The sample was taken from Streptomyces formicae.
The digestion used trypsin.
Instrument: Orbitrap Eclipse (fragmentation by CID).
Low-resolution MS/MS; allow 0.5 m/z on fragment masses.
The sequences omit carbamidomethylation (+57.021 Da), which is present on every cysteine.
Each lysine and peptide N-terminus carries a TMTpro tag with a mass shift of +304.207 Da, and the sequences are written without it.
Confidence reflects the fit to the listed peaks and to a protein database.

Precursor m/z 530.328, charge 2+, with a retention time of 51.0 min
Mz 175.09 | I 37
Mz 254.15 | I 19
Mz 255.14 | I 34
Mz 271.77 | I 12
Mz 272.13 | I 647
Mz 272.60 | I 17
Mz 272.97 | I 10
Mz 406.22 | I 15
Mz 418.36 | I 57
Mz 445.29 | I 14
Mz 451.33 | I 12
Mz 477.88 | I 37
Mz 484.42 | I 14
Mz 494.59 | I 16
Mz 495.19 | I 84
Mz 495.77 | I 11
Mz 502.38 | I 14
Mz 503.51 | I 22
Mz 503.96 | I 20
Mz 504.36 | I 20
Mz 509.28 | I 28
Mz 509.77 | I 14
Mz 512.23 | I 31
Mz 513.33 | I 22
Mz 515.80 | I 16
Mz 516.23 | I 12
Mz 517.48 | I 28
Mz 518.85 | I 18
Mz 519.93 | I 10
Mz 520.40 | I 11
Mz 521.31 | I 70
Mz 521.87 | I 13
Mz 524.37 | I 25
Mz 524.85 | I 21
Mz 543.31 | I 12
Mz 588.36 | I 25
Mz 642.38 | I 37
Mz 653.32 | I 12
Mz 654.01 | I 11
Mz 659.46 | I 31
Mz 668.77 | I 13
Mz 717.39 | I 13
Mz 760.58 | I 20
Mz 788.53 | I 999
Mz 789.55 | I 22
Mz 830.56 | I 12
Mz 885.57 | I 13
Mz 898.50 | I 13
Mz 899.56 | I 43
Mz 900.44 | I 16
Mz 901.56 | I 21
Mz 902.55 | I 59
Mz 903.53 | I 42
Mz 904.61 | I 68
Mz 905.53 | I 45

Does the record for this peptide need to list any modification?
No, none to report.

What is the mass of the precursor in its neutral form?
Computed: 1058.641 Da. Method: (m/z − 1.00728) × 2.

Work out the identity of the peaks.
175.09 (y1+), 255.14 (y2-NH3+), 272.13 (y2+), 418.36 (b1+), 517.48 (b2+), 521.31 (precursor-H2O++), 588.36 (b3+), 642.38 (y6+), 659.46 (b4+), 788.53 (b5+), 789.55 (b5+ isotope)

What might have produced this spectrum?
IVAAEPR
Confidence: near certain
Competing matches: n/a

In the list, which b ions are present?
b1, b2, b3, b4 and b5.

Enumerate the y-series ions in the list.
y1, y2 and y6.

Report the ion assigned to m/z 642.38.
The ion at m/z 642.38 is y6+, corresponding to the last 6 residues (VAAEPR), charge 1+.

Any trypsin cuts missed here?
No site was missed.